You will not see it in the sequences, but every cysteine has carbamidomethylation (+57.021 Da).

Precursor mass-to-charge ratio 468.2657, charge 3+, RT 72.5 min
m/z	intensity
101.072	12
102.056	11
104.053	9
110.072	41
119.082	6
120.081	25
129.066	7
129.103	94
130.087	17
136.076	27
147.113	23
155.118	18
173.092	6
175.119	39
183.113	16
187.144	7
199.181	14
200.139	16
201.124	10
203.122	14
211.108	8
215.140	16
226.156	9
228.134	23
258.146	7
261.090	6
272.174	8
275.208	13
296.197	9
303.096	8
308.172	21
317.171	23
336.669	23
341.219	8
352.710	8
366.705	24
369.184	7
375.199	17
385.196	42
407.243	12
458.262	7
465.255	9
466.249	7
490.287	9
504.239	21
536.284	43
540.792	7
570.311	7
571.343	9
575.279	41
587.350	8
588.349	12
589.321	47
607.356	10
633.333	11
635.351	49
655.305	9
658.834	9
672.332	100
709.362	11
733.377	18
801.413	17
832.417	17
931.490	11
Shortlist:
1. TKDLLVDQTIEK, probability 65%
2. TKDLIVDQTIEK, probability 25%
Precursor neutral mass: 1401.775 Da
Explained peaks for the first candidate:
- 129.103: y1-H2O
- 147.113: y1
- 733.377: y6
- 130.087: y1-NH3
- 101.072: immonium Q
- 102.056: immonium E
- 571.343: b5
- 490.287: y4
- 458.262: b4
- 258.146: y2-H2O
- 173.092: b3++
Another precursor seems to contribute: GIHVEVPPAEAER [z=3] - y1 175.119, b3 308.172, y3 375.199, b4 407.243, y4 504.239, b5 536.284, y5 575.279, b6 635.351, y6 672.332

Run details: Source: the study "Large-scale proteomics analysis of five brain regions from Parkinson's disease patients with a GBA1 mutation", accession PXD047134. The analysed material came from Homo sapiens. Conditions of this sample: material: brain tissue; clinical group: idiopathic Parkinson's disease. The protease here was trypsin. These are HCD spectra acquired on Q Exactive HF.